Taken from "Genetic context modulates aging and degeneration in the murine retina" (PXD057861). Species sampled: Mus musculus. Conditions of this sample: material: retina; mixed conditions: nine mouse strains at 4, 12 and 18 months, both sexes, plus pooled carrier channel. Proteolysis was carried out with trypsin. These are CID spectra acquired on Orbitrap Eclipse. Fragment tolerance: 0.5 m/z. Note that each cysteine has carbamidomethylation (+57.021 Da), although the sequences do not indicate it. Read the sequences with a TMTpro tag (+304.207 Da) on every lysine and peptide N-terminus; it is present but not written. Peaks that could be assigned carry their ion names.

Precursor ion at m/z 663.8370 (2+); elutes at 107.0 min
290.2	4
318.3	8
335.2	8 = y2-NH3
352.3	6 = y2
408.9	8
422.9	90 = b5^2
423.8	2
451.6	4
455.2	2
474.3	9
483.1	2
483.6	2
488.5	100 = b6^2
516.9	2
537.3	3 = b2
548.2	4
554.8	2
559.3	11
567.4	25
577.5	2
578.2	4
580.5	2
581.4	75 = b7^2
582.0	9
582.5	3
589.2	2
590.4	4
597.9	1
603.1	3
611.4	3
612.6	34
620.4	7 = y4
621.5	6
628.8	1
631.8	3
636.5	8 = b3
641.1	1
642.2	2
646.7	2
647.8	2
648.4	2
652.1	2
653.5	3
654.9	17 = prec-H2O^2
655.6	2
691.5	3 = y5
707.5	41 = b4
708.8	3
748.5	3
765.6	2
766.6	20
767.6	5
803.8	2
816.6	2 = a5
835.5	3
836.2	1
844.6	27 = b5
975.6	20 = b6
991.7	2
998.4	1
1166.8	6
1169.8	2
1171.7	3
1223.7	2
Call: MTVAHMWF - 99%
Mods: only the fixed ones | Precursor error: +0.7 ppm | Matched intensity: 64% | Bonds covered: 6 of 7 | Residues whose order the peaks leave open: M1-T2